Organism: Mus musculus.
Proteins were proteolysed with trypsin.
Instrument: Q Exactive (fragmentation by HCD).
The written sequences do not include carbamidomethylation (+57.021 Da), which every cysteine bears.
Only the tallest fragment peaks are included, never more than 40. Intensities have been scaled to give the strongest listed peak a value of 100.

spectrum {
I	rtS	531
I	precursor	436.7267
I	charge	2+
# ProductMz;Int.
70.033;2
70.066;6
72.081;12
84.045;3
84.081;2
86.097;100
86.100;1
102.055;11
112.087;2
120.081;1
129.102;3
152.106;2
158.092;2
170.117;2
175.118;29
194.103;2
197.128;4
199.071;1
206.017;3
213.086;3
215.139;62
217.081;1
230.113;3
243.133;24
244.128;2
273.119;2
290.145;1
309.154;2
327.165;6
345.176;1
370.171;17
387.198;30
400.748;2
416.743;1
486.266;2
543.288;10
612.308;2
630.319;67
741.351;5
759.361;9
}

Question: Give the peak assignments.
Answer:
70.066 immonium P
72.081 immonium V
84.045 immonium E-H2O
86.097 immonium L/I
102.055 immonium E
112.087 immonium R-NH3
158.092 y1-NH3
175.118 y1
197.128 int VP
199.071 int ES-H2O
213.086 int PD
215.139 a2
217.081 int ES
243.133 b2
244.128 int SGV
273.119 y2-NH3
290.145 y2
370.171 y3-NH3
387.198 y3
486.266 y4
543.288 y5
612.308 y6-H2O
630.319 y6
741.351 y7-H2O
759.361 y7

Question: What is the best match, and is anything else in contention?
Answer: LESGVPDR, probability 99%

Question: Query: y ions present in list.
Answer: y1, y2, y3, y4, y5, y6 and y7.

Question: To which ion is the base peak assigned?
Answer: The peak at m/z 86.097 is the ion immonium L/I, which here means the immonium ion of leucine or isoleucine.

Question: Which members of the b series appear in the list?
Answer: b2.